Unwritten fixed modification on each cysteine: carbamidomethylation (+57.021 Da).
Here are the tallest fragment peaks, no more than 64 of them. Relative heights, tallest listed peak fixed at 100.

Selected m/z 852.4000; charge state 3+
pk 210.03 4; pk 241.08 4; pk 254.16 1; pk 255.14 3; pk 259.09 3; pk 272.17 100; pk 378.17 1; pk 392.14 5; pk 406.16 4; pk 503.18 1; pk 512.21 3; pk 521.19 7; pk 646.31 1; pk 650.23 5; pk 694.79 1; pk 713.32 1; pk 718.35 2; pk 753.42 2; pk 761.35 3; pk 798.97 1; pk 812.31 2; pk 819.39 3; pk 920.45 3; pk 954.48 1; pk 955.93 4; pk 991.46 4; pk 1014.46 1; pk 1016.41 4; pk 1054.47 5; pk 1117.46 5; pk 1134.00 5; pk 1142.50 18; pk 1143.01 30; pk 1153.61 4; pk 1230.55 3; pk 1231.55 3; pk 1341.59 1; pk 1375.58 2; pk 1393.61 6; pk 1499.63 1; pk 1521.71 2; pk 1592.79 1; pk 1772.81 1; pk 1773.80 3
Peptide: [Acetyl]-SEFDELKYLTGFGNEHATSDPR [0.90]
Theoretical neutral mass: 2554.1612 Da | Error: +6.6 ppm | Explained intensity: 76% | Bond coverage: 9 of 21 | Source protein: Homogentisate 1,2-dioxygenase (hgo-1, Q9Y041) | Position in protein: 2-23 | Observed mass: 2554.178 Da | Order taken from the database: S1-E2, L6-Y8, L9-G11, F12-E15, A17-D20, P21-R22
Matched peaks: y2 = 272.17; b20^2+ isotope = 1143.01; b20^2+ = 1142.50; b4 = 521.19; int EFD = 392.14; b20-NH3^2+ = 1134.00; b8 = 1054.47; b5 = 650.23; b3 = 406.16; b2-H2O = 241.08; y11 isotope = 1231.55; b2 = 259.09; y2-NH3 = 255.14; y11 = 1230.55; y6 = 646.31; b15 = 1772.81; y2-H2O = 254.16; b4-H2O = 503.18; a3 = 378.17

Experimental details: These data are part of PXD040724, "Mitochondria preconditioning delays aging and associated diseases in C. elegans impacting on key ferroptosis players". The sample was taken from Caenorhabditis elegans. Digestion of the proteins employed trypsin. The instrument in this experiment was Q Exactive.